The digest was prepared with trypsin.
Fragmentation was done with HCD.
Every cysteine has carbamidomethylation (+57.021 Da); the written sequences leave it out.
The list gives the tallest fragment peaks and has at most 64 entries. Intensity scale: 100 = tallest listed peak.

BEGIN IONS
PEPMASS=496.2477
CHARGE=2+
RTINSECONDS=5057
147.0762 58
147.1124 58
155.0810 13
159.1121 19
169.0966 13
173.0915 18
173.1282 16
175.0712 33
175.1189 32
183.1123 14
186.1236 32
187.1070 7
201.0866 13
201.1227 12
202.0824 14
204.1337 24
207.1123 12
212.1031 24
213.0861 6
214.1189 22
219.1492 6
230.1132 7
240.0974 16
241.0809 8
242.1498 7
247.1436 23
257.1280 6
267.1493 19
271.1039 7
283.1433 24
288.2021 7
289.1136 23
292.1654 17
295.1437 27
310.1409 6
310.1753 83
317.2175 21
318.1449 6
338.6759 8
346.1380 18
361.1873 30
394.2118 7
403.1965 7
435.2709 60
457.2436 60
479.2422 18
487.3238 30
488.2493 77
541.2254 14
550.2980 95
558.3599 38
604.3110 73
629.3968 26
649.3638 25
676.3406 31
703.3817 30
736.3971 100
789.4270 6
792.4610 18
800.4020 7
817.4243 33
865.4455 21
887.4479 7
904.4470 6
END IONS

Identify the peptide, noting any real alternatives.
SSNVFFYK
Estimated confidence: 99%

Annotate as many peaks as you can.
mz,ion
147.1124,y1
310.1753,y2
457.2436,y3
604.3110,y4
703.3817,y5
817.4243,y6
904.4470,y7
175.0712,b2
289.1136,b3
292.1654,y2-H2O
800.4020,y6-NH3
271.1039,b3-H2O
147.0762,a2
361.1873,int NVF
394.2118,int VFF
Likely co-fragmented peptide: EAYAAGLLGK (2+), giving b2 201.0866, y2 204.1337, y3 317.2175, y5 487.3238, y6 558.3599, y7 629.3968, y8 792.4610